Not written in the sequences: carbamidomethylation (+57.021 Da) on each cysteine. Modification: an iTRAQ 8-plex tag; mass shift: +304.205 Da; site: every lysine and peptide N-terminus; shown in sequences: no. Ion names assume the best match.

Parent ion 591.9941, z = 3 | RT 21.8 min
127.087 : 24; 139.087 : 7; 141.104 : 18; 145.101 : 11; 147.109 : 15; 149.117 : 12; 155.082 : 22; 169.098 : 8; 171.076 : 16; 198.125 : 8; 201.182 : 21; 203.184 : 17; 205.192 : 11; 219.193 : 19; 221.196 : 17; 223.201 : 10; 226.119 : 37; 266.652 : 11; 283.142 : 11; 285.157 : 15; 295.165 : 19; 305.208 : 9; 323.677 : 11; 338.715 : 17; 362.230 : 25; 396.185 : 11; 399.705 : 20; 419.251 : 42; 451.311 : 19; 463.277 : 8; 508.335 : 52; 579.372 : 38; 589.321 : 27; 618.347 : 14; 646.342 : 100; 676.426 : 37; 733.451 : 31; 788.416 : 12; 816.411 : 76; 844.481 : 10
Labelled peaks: 451.311 y1+, 508.335 y2+, 579.372 y3+, 676.426 y4+, 338.715 y4++, 733.451 y5+, 362.230 b1+, 419.251 b2+, 589.321 b4+, 646.342 b5+, 816.411 b7+, 844.481 y6-NH3+, 618.347 a5+, 788.416 a7+, 127.087 internal GP-CO, 155.082 internal GP, 171.076 internal GP(ox), 226.119 internal PQ, 396.185 internal P(ox)GPQ, 305.208 intact tag
Likeliest peptide: GGP(ox)GGP(ox)GPQGPAGK - 0.75
Neutral mass: 1772.960 Da

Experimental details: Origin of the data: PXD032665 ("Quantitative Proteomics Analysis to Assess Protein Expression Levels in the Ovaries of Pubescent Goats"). The sample derives from Capra hircus. The sample: strain: Anhui white goat; material: ovary; itraq mix: prepubertal and pubertal ovaries. enzyme=trypsin. Instrument used: Q Exactive HF.